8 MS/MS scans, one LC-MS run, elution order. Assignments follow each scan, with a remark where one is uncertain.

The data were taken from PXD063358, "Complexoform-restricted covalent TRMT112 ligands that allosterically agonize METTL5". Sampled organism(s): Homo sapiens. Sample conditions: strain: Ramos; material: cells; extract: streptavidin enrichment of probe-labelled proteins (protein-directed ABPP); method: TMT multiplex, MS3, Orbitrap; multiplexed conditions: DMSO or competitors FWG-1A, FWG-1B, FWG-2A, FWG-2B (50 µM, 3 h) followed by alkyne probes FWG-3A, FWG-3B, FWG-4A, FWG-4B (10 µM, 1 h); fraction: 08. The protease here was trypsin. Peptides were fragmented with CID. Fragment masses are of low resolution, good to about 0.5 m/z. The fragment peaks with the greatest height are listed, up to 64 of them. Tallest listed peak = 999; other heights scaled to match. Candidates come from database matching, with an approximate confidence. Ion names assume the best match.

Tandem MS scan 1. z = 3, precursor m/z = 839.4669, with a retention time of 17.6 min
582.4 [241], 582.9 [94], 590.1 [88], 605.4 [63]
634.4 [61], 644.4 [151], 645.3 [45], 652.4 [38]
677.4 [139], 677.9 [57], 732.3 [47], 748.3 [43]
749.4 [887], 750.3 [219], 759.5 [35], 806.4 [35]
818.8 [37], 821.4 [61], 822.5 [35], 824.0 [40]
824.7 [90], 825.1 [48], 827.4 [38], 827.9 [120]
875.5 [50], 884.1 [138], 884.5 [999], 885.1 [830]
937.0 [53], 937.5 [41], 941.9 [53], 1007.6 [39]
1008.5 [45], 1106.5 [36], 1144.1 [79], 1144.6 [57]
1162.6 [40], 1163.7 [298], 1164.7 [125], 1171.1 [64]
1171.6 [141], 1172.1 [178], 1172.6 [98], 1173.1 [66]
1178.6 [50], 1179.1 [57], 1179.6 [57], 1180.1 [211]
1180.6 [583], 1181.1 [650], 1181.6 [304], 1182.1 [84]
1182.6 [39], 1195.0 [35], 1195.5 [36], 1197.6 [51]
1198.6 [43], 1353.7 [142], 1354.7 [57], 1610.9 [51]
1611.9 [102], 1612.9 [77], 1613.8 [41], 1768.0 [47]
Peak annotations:
| m/z | ion |
|---|---|
| 644.4 | y6 |
| 1163.7 | y8 |
| 582.4 | y8^2 |
| 1768.0 | y11 |
| 884.5 | y11^2 |
| 590.1 | y11^3 |
| 634.4 | b3 |
| 749.4 | b4 |
| 806.4 | b5 |
| 1353.7 | b7 |
| 677.4 | b7^2 |
| 937.0 | b9^2 |
| 1172.1 | b14^2 |
| 732.3 | b4-NH3 |
| 645.3 | y6 iso1 |
| 750.3 | b4 iso1 |
| 1164.7 | y8 iso1 |
| 1354.7 | b7 iso1 |
Ranking:
  [+304.2071]-SNQN[+0.9840]GK[+304.2071]DSK[+304.2071]PSSTPR [favoured, 80%]
Neutral mass: 2515.379 Da

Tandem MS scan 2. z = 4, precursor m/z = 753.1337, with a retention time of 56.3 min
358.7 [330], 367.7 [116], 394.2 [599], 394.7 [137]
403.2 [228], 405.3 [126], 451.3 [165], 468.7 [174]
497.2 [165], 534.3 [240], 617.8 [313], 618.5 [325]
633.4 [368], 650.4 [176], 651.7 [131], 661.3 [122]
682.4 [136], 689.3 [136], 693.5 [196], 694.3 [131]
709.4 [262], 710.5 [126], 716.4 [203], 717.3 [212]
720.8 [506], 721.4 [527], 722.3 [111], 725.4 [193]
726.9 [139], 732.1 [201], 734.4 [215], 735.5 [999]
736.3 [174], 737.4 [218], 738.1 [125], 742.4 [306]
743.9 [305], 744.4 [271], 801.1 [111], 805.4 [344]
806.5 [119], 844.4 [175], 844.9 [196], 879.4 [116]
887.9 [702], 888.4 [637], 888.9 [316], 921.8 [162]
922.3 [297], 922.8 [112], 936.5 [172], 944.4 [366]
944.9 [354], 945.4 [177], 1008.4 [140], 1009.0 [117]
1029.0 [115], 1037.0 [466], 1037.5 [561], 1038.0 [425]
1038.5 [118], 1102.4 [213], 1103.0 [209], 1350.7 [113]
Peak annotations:
| m/z | ion |
|---|---|
| 405.3 | y7^2 |
| 801.1 | y15^2 |
| 844.4 | y16^2 |
| 887.9 | y17^2 |
| 944.4 | y18^2 |
| 1008.4 | y19^2 |
| 1037.5 | y20^2 |
| 1102.4 | y21^2 |
| 735.5 | y21^3 |
| 534.3 | b3 |
| 633.4 | b4 |
| 734.4 | b5 |
| 805.4 | b6 |
| 936.5 | b7 |
| 716.4 | b5-H2O |
| 806.5 | b6 iso1 |
Ranking:
  [+304.2071]-ASAVTAMGQLSSQGLHAPTSPEHAEAR via the M+1 peak [secure, 99%]
Share of listed intensity explained: 31%; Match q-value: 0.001; Source protein: Integrator complex assembly factor BRAT1 (BRAT1, Q6PJG6); Taxon: Homo sapiens; Neutral mass: 3008.506 Da (M+1 peak)

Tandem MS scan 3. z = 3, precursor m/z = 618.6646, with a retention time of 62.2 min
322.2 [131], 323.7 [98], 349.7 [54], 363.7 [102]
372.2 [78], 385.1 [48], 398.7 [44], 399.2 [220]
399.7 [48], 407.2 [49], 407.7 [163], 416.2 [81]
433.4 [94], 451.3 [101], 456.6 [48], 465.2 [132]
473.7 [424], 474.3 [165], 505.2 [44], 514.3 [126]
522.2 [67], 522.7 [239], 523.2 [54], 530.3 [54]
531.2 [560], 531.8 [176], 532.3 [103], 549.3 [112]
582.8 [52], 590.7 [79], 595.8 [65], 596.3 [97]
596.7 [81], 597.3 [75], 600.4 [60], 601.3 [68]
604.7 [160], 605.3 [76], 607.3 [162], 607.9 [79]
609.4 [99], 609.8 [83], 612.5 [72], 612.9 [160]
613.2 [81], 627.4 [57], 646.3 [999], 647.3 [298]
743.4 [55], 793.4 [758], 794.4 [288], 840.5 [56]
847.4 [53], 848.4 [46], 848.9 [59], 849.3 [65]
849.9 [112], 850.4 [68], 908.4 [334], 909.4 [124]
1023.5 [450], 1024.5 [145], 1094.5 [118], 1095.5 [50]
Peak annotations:
| m/z | ion |
|---|---|
| 322.2 | y2 |
| 549.3 | y4 |
| 646.3 | y5 |
| 793.4 | y6 |
| 908.4 | y7 |
| 1023.5 | y8 |
| 1094.5 | y9 |
| 433.4 | b1 |
| 416.2 | b5^2 |
| 473.7 | b6^2 |
| 531.2 | b7^2 |
| 840.5 | b12^2 |
| 514.3 | b2-H2O |
| 743.4 | b4-NH3 |
| 323.7 | b3^2 or y5^2 |
| 465.2 | b6-NH3^2 or b6-H2O^2 |
| 522.7 | b7-NH3^2 or b7-H2O^2 |
| 604.7 | y10^2 or b8^2 |
| 612.9 | parent-H2O^3 |
| 647.3 | y5 iso1 |
| 794.4 | y6 iso1 |
| 909.4 | y7 iso1 |
| 1024.5 | y8 iso1 |
| 1095.5 | y9 iso1 |
Ranking:
  [+304.2071]-KVNNADDFPNLFR [favoured, 65%]
  K[+304.2071]VNNADDFPNLFR [outside chance, 35%]
Same sequence; the site is what is uncertain.
Source protein: Acetyl-CoA carboxylase 1 (ACACA, Q13085); Taxon: Homo sapiens; Neutral mass: 1852.972 Da

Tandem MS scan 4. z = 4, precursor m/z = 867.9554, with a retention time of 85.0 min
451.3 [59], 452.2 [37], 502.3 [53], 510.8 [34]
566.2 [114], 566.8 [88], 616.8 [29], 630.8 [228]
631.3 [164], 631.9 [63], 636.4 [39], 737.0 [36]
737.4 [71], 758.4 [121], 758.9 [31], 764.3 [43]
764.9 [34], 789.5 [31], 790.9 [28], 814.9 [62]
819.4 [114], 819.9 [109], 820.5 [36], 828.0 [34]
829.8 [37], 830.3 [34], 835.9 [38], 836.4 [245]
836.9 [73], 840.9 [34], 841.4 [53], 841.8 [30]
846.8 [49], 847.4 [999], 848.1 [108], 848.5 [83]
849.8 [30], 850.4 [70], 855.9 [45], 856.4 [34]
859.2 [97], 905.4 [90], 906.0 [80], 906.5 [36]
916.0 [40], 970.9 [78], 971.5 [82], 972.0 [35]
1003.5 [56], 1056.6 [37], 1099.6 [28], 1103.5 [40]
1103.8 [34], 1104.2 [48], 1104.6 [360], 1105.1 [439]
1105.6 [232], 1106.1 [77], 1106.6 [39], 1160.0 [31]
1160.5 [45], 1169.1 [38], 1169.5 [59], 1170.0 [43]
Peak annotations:
| m/z | ion |
|---|---|
| 451.3 | y1 |
| 789.5 | y4 |
| 819.4 | y11^2 |
| 906.0 | y13^2 |
| 971.5 | y14^2 |
| 1105.1 | y17^2 |
| 1169.1 | y18^2 |
| 636.4 | b3 |
| 737.4 | b4 |
| 1003.5 | b6 |
| 566.2 | b7^2 |
| 630.8 | b8^2 |
| 916.0 | b14^2 |
Ranking:
  [+304.2071]-FLATEHQEPGLMGDGMYNQVRPQIK[+304.2071] via the M+1 peak [secure, 98%]
Share of listed intensity explained: 24%; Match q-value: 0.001; Source protein: Transcription regulator protein BACH2 (BACH2, Q9BYV9); Taxon: Homo sapiens; Neutral mass: 3467.792 Da (M+1 peak)

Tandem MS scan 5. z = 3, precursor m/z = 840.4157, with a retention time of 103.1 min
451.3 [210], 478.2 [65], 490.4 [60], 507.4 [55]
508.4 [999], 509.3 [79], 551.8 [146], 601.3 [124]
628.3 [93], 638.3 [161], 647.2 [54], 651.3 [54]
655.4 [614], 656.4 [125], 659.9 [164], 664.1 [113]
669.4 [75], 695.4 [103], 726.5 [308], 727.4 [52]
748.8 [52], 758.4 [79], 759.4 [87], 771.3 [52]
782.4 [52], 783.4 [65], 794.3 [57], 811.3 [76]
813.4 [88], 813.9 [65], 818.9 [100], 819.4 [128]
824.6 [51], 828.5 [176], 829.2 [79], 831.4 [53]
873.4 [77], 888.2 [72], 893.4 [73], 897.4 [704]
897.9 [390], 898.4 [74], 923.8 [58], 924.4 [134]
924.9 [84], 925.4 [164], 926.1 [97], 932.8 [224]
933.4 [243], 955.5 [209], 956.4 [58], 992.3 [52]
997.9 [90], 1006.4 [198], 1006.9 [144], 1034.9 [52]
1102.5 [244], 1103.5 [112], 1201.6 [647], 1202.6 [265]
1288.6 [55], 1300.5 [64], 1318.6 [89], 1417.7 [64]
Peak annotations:
| m/z | ion |
|---|---|
| 451.3 | y1 |
| 508.4 | y2 |
| 655.4 | y3 |
| 726.5 | y4 |
| 873.4 | y5 |
| 1318.6 | y9 |
| 659.9 | y9^2 |
| 638.3 | b3 |
| 695.4 | b4 |
| 955.5 | b6 |
| 1201.6 | b8 |
| 601.3 | b8^2 |
| 1288.6 | b9 |
| 897.4 | b13^2 |
| 1006.4 | b15^2 |
| 1034.9 | b16^2 |
| 490.4 | y2-H2O |
| 551.8 | y7^2 or b7^2 |
| 924.4 | b14-H2O^2 or b14-NH3^2 |
| 1102.5 | y7 or b7 |
| 509.3 | y2 iso1 |
| 656.4 | y3 iso1 |
| 727.4 | y4 iso1 |
| 956.4 | b6 iso1 |
| 1202.6 | b8 iso1 |
Ranking:
  [+304.2071]-DFAGPYFVSEDNM[+15.9949]AFGK[+304.2071] [secure, 99%]
Share of listed intensity explained: 61%; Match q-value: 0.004; Source protein: Transmembrane protein 222 (TMEM222, Q9H0R3); Taxon: Homo sapiens; Neutral mass: 2518.225 Da

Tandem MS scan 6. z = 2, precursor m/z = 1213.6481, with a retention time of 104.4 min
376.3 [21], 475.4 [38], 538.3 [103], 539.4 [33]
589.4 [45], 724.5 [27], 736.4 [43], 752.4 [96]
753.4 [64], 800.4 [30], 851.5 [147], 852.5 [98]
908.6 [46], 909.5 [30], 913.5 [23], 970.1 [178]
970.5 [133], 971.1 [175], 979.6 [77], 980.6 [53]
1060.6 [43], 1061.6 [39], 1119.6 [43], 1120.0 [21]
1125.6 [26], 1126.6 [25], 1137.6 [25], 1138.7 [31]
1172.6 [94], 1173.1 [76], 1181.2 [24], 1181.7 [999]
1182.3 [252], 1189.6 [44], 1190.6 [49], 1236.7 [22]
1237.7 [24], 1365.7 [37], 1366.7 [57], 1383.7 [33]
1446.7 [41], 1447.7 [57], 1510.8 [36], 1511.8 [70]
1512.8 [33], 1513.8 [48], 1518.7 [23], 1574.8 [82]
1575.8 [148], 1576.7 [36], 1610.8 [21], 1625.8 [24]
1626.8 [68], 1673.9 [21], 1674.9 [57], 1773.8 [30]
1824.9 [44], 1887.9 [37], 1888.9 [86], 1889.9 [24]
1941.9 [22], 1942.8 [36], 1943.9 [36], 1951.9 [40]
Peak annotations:
| m/z | ion |
|---|---|
| 538.3 | y2 |
| 800.4 | y4 |
| 913.5 | y5 |
| 1060.6 | y6 |
| 1189.6 | y7 |
| 1446.7 | y10 |
| 1574.8 | y12 |
| 1673.9 | y13 |
| 376.3 | b1 |
| 475.4 | b2 |
| 589.4 | b3 |
| 752.4 | b4 |
| 851.5 | b5 |
| 908.6 | b6 |
| 979.6 | b7 |
| 1137.6 | b9 |
| 1236.7 | b10 |
| 1365.7 | b11 |
| 1512.8 | b12 |
| 1625.8 | b13 |
| 1887.9 | b15 |
| 1172.6 | y7-NH3 |
| 1119.6 | b9-H2O |
| 724.5 | a4 |
| 539.4 | y2 iso1 |
| 852.5 | b5 iso1 |
| 909.5 | b6 iso1 |
| 980.6 | b7 iso1 |
Ranking:
  [+304.2071]-AVNYVGAGTVEFIM[+15.9949]DSK[+304.2071] via the M+1 peak [secure, 99%]
Share of listed intensity explained: 31%; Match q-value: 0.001; Source protein: Methylcrotonoyl-CoA carboxylase subunit alpha, mitochondrial (MCCC1, Q96RQ3); Taxon: Homo sapiens; Neutral mass: 2425.282 Da (M+1 peak)

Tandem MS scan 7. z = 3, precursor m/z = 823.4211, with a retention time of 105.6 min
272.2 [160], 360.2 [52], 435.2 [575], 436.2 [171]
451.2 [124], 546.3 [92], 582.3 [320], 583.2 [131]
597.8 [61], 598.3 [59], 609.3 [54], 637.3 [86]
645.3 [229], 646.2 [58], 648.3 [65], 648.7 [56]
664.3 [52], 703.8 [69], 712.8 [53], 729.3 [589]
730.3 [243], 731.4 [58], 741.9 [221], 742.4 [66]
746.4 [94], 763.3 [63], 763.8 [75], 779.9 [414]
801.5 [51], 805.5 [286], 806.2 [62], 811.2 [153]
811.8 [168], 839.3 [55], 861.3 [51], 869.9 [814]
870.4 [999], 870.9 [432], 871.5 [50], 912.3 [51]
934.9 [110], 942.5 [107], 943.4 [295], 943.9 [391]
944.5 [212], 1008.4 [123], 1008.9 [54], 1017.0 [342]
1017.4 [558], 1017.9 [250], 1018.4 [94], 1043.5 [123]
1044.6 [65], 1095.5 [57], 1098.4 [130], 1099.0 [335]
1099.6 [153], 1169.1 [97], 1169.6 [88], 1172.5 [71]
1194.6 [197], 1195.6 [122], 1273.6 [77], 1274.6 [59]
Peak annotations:
| m/z | ion |
|---|---|
| 272.2 | y2 |
| 435.2 | y3 |
| 582.3 | y4 |
| 729.3 | y5 |
| 942.5 | y7 |
| 1043.5 | y8 |
| 1172.5 | y9 |
| 1273.6 | y10 |
| 637.3 | y10^2 |
| 912.3 | y15^2 |
| 546.3 | b2 |
| 645.3 | b3 |
| 746.4 | b4 |
| 1095.5 | b7 |
| 1194.6 | b8 |
| 648.3 | b9^2 |
| 712.8 | b10^2 |
| 763.3 | b11^2 |
| 870.4 | b13^2 |
| 943.9 | b14^2 |
| 1017.4 | b15^2 |
| 1099.0 | b16^2 |
| 703.8 | b10-H2O^2 |
| 805.5 | a5 |
| 934.9 | b14-H2O^2 or b14-NH3^2 |
| 436.2 | y3 iso1 |
| 583.2 | y4 iso1 |
| 646.2 | b3 iso1 |
| 730.3 | y5 iso1 |
| 1044.6 | y8 iso1 |
| 1195.6 | b8 iso1 |
| 1274.6 | y10 iso1 |
Ranking:
  [+304.2071]-QLVTSM[+15.9949]DVTETNVFFYPR via the M+1 peak [secure, 99%]
Share of listed intensity explained: 57%; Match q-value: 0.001; Source protein: Protein transport protein Sec24C (SEC24C, P53992); Taxon: Homo sapiens; Neutral mass: 2467.241 Da (M+1 peak)

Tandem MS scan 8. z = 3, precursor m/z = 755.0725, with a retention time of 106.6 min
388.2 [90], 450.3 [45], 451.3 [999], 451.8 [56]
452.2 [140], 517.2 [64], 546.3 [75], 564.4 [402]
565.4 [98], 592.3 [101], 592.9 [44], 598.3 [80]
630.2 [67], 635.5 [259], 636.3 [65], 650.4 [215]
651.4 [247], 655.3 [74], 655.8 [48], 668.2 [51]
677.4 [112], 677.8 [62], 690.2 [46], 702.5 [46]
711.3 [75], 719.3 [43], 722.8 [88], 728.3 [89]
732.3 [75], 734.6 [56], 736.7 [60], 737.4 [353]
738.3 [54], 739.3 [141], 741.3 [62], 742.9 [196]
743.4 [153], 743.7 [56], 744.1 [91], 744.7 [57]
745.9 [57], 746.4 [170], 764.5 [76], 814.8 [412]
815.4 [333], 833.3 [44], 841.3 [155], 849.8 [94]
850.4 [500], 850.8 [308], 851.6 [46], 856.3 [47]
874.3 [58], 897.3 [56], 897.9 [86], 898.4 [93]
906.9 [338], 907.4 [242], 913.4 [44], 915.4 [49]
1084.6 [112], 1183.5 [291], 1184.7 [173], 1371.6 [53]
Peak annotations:
| m/z | ion |
|---|---|
| 451.3 | y1 |
| 564.4 | y2 |
| 635.5 | y3 |
| 764.5 | y4 |
| 898.4 | b4 |
| 1084.6 | b6 |
| 1183.5 | b7 |
| 592.3 | b7^2 |
| 1371.6 | b9 |
| 815.4 | b11^2 |
| 850.4 | b12^2 |
| 906.9 | b13^2 |
| 546.3 | y2-H2O |
| 746.4 | y4-H2O |
| 677.4 | b9-H2O^2 |
| 841.3 | b12-H2O^2 |
| 897.9 | b13-H2O^2 |
| 565.4 | y2 iso1 |
| 1184.7 | b7 iso1 |
Ranking:
  [+304.2071]-W[+31.9898]LDFGEVSTQEALK[+304.2071] [uncertain, 55%]
Neutral mass: 2262.196 Da